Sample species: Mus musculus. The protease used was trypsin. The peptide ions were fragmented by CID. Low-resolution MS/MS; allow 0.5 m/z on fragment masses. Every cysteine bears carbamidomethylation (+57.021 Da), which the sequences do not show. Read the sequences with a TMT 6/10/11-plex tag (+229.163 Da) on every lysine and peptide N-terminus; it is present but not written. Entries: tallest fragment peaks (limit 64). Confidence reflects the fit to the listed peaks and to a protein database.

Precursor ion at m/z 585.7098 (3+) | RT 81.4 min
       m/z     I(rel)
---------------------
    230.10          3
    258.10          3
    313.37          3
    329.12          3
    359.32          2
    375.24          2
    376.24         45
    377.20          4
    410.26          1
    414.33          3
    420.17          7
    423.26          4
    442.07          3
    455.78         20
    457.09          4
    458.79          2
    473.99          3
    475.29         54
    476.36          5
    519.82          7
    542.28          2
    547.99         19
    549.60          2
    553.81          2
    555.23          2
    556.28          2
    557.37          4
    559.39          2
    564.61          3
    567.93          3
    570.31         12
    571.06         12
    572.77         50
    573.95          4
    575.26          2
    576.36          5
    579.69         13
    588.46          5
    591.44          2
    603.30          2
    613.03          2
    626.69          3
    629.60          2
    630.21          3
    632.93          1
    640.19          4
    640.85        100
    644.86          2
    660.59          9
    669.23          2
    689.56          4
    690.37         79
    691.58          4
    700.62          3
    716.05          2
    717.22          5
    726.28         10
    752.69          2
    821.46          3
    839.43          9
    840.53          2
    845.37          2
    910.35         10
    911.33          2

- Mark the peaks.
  {"376.24": "y(1)+", "475.29": "y(2)+", "588.46": "y(3)+", "717.22": "y(4)+", "726.28": "b(6)+", "839.43": "b(7)+", "420.17": "b(7)++", "910.35": "b(8)+", "455.78": "b(8)++", "519.82": "b(9)++", "640.85": "b(11)++", "690.37": "b(12)++", "570.31": "y(3)-H2O+", "821.46": "b(7)-H2O+", "579.69": "parent-H2O+++", "377.20": "y(1)+ M+1", "476.36": "y(2)+ M+1", "840.53": "b(7)+ M+1", "911.33": "b(8)+ M+1"}

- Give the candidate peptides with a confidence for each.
  1. AVVGGILAQEIVK: 99%

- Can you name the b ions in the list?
  b6, b7, b8, b9, b11 and b12.

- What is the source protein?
  SUMO-activating enzyme subunit 1 (Sae1, Q9R1T2), residues 308 to 320.

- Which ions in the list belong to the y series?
  y1, y2, y3 and y4.

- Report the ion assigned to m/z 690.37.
  Ion: b(12)++. m/z: 690.37. Corresponds to the first 12 residues (AVVGGILAQEIV), charge 2+.